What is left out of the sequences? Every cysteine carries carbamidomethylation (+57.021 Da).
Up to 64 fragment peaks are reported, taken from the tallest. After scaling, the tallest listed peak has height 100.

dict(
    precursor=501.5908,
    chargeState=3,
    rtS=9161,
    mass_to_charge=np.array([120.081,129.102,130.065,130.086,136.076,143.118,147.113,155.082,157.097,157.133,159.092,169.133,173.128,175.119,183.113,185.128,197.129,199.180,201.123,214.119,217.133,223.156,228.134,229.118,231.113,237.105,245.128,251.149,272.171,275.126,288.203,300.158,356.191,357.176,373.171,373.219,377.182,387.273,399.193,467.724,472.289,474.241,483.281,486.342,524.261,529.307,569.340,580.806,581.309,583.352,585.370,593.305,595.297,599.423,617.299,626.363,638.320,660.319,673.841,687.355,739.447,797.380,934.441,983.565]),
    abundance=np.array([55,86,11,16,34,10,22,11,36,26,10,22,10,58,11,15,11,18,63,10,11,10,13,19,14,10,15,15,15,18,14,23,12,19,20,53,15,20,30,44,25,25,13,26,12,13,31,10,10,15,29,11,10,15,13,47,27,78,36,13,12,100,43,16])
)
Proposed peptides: {"[+43.0058]-LADIIHHWNANR": "almost certain, 99%"}
Modifications: carbamylation on the N-terminus
Theoretical neutral mass: 1501.7538 Da
Matched intensity: 48%
Bonds covered: 9 of 11
Protein match: Afadin (AFDN, P55196)
Location: 13-24
Neutral mass: 1501.751 Da
Order not fixed by the main ion series: N9-N11
Marked peaks: 797.38: y6 | 129.10: a1 | 660.32: y5 | 201.12: DI-CO internal | 175.12: y1 | 467.72: y7++ | 934.44: y7 | 673.84: y11++ | 157.10: b1 | 399.19: y6++ | 638.32: y10++ | 474.24: y4 | 229.12: DI internal | 275.13: HH internal | 251.15: IH internal | 228.13: b2 | 524.26: y8++ | 581.31: y9++ iso1 | 223.16: IH-CO internal | 580.81: y9++ | 159.09: imm. W

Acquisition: Sampled organism(s): Homo sapiens. Conditions of this sample: run type: fraction series; strain: HEK293; material: cells; dose: 250 µg peptide; fraction: 05. The peptides come from proteins digested with trypsin. The experiment used HCD for fragmentation.